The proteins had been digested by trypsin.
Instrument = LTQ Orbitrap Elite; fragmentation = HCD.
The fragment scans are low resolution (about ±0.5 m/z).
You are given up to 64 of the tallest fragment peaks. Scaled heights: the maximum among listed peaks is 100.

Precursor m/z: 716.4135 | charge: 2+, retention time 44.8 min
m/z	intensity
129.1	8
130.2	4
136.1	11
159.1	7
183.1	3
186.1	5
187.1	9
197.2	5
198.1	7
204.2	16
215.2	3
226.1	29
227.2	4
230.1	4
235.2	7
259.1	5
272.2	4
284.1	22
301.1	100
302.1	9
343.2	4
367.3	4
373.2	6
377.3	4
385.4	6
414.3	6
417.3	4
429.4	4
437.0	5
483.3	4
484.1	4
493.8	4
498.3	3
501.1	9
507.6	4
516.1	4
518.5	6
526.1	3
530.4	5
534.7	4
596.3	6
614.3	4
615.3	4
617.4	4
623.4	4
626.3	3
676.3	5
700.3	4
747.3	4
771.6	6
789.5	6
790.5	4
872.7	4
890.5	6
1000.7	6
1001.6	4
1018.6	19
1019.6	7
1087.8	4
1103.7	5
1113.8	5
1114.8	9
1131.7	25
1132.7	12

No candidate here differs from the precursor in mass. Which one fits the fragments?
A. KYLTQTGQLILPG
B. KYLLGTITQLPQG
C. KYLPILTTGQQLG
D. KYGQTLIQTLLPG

B, which is KYLLGTITQLPQG. Matched ions (b and y): 0 for A, 10 for B, 1 for C and 0 for D.

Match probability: 99%
What each peak is: 301.1 = y3, 1131.7 = b10, 284.1 = y3-NH3, 1018.6 = b9, 204.2 = y2, 1132.7 = b10 13C, 136.1 = Y immonium, 187.1 = y2-NH3, 1114.8 = b10-NH3, 1019.6 = b9 13C, 771.6 = b7-H2O, 518.5 = b4, 789.5 = b7, 414.3 = y4, 890.5 = b8, 1000.7 = b9-H2O, 1113.8 = b10-H2O, 676.3 = b6, 186.1 = y2-H2O, 1103.7 = a10, 377.3 = a3, 626.3 = y6-NH3